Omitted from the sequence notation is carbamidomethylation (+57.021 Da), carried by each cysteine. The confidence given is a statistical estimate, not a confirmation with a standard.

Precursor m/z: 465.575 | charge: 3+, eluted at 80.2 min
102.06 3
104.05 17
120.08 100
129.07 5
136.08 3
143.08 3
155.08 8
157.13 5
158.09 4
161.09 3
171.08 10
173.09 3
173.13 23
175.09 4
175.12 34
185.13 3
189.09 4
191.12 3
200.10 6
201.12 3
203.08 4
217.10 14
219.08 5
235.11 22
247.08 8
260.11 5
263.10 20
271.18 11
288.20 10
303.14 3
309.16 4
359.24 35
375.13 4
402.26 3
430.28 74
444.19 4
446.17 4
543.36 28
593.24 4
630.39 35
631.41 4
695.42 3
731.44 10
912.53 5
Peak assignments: 175.12 -> y1 +R; 288.20 -> y2 +I; 359.24 -> y3 +A; 430.28 -> y4 +A; 543.36 -> y5 +L; 630.39 -> y6 +S; 731.44 -> y7 +T; 263.10 -> b2 +FD; 593.24 -> b6; 158.09 -> y1-NH3; 271.18 -> y2-NH3; 912.53 -> y10-H2O; 235.11 -> a2; 129.07 -> internal-AG; 143.08 -> internal-AA; 155.08 -> internal-AT-H2O; 157.13 -> internal-LA-CO; 161.09 -> internal-TS-CO; 171.08 -> internal-TS-H2O; 173.09 -> internal-AT; 173.13 -> internal-SL-CO; 175.09 -> internal-MA-CO; 185.13 -> internal-LA; 189.09 -> internal-TS; 200.10 -> internal-AGA; 201.12 -> internal-SL; 203.08 -> internal-MA; 219.08 -> internal-DM-CO; 247.08 -> internal-DM; 260.11 -> internal-MAG; 375.13 -> internal-DMAG; 104.05 -> immonium M; 120.08 -> immonium F
Putative peptide: FDMAGAATSLAAIR, probability 50% / FDMAGAATSLAALR, probability 50%
Mass alone cannot separate the I and L versions.

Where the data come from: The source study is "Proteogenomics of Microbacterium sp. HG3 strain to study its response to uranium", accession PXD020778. organism=Microbacterium sp. Sample details: strain: HG3. Digestion: trypsin. For these measurements the instrument was Q Exactive HF.